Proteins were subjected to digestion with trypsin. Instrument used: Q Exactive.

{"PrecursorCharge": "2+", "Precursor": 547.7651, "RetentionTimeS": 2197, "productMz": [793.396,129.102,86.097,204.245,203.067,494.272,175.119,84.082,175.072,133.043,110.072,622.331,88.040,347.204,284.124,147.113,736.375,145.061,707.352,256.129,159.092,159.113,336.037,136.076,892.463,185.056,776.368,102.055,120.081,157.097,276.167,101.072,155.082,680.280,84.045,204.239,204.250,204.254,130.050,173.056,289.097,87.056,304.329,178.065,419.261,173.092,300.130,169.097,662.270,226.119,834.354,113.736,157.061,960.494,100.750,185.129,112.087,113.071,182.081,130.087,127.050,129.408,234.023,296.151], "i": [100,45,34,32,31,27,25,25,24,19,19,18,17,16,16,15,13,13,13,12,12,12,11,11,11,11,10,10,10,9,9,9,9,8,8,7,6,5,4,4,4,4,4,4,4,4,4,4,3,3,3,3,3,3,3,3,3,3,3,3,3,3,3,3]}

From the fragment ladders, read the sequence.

At charge 2+, a precursor m/z of 547.7651 gives a neutral mass of 1093.516 Da.

The y ions, taken from the C-terminus, build up from water plus a proton (19.018):
y1 175.119: +156.101 = R
y2 276.167: +101.048 = T
y3 347.204: +71.037 = A
y4 494.272: +147.068 = F
y5 622.331: +128.059 = Q
y6 736.375: +114.044 = N
y7 793.396: +57.021 = G
y8 892.463: +99.067 = V
Spacing between the final y ion and MH+: 202.06 = a gap that fits A + M, or D + S (order open)

What the steps support is <202.06>VGNQFATR; they leave the rest open.

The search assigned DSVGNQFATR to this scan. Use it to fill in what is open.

202.06 Da is DS, whose residues add up to 202.059.
Total: 1093.515 Da calculated, 1093.516 Da from the precursor.

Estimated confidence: almost certain
Peak identities: 793.396 y7, 129.102 VG-CO internal, 203.067 b2, 494.272 y4, 175.119 y1, 175.072 a2, 622.331 y5, 88.040 a1, 347.204 y3, 284.124 b3-H2O, 736.375 y6, 892.463 y8, 185.056 b2-H2O, 776.368 y7-NH3, 120.081 imm F, 157.097 VG internal, 276.167 y2, 101.072 imm Q, 155.082 AT-H2O internal, 84.045 imm Q-NH3, 87.056 imm N, 173.092 AT internal, 300.130 GNQ internal, 112.087 imm R-NH3